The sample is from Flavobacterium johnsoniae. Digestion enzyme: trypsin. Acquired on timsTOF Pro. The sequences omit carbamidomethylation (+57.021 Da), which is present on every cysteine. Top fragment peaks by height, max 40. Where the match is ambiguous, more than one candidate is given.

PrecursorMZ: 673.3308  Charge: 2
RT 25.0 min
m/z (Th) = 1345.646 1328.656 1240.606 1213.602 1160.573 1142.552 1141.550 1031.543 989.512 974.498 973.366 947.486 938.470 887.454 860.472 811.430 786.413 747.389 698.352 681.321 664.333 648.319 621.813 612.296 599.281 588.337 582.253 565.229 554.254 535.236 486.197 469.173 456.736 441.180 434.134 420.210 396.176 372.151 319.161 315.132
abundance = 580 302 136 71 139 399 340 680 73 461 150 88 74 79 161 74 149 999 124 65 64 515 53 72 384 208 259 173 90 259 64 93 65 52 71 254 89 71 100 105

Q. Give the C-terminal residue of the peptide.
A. K (lysine).

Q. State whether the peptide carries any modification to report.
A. Yes. Modification list: deamidation on N11.

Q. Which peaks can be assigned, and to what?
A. 319.161 is y3 | 420.210 is y4 | 535.236 is y5 | 648.319 is y6 | 747.389 is y7 | 860.472 is y8 | 1031.543 is y10 | 315.132 is b3 | 372.151 is b4 | 486.197 is b5 | 599.281 is b6 | 698.352 is b7 | 811.430 is b8 | 1213.602 is y12-NH3 | 469.173 is b5-NH3 | 582.253 is b6-NH3 | 681.321 is b7-NH3 | 664.333 is precursor-H2O++

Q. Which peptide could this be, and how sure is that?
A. DAQGNIVLDTN[Deamidated]GK (prob. 0.90)